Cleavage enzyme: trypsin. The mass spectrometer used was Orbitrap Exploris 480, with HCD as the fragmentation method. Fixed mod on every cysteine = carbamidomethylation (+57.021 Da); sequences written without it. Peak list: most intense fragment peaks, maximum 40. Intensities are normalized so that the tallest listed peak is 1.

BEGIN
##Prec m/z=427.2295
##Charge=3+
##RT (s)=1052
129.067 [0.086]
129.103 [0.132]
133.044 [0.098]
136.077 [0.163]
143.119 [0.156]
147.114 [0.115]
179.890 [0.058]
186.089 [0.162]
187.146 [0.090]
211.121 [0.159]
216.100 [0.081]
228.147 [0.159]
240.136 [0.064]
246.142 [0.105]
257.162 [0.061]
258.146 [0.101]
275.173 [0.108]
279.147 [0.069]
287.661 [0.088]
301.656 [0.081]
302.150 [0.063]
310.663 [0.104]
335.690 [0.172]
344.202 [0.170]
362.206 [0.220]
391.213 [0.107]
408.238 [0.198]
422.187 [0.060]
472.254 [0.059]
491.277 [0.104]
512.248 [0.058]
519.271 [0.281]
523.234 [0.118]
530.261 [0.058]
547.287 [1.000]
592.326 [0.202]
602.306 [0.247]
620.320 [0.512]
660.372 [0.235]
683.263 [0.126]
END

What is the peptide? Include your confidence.
ARYQTLGQSQK [almost certain, 99%]

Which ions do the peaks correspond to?
y1-H2O 129.103; Imm-Y 136.077; y1 147.114; GQ internal 186.089; b2-NH3 211.121; QS internal 216.100; b2 228.147; y2-H2O 257.162; y2-NH3 258.146; y2 275.173; b5-H2O++ 301.656; b5-NH3++ 302.150; b5++ 310.663; y3 362.206; b3 391.213; y4-H2O 472.254; a4 491.277; b4 519.271; y5-NH3 530.261; y5 547.287; a5 592.326; b5-H2O 602.306; b5 620.320; y6 660.372